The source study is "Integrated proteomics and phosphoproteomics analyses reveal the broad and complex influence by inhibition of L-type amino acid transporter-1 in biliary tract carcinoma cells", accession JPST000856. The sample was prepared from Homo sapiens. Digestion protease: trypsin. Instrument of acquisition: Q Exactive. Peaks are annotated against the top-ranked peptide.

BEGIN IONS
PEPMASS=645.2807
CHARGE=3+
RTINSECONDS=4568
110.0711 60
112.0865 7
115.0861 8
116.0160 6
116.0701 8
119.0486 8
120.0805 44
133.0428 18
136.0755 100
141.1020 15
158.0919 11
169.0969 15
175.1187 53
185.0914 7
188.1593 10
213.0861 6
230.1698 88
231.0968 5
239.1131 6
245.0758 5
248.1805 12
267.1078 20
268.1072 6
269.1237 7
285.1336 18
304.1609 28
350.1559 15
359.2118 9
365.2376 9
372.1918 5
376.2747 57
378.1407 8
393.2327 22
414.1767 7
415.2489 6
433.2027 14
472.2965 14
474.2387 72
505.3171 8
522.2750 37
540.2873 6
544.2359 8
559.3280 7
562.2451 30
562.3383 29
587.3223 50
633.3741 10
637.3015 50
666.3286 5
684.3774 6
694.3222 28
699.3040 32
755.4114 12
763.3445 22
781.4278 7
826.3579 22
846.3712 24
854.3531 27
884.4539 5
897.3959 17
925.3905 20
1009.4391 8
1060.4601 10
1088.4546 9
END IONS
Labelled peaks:
175.1187 → y1
304.1609 → y2
433.2027 → y3
562.2451 → y4
699.3040 → y5
350.1559 → y5(2+)
846.3712 → y6
1009.4391 → y7
393.2327 → b1
522.2750 → b2
637.3015 → b3
694.3222 → b4
854.3531 → b5
925.3905 → b6
1088.4546 → b7
158.0919 → y1-NH3
544.2359 → y4-H2O
365.2376 → a1
666.3286 → a4
826.3579 → a5
897.3959 → a6
1060.4601 → a7
239.1131 → HE-CO internal
245.0758 → EN[Deamidated] internal
267.1078 → HE internal
285.1336 → FH internal
414.1767 → FHE internal
110.0711 → immonium H
112.0865 → immonium R-NH3
120.0805 → immonium F
133.0428 → immonium C(cam)
136.0755 → immonium Y
230.1698 → intact tag
Matches: {"[TMT6plex]-YEN[Deamidated]GC[Carbamidomethyl]AYFHEEER": "near certain, 99%"}
Modified residues: a TMT 6/10/11-plex tag on the N-terminus, deamidation on N3 and carbamidomethylation on C5 | Calculated monoisotopic mass: 1932.8151 Da | Share of listed intensity explained: 65% | Bond coverage: 12 of 12 | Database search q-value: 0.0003 | Neutral mass: 1932.820 Da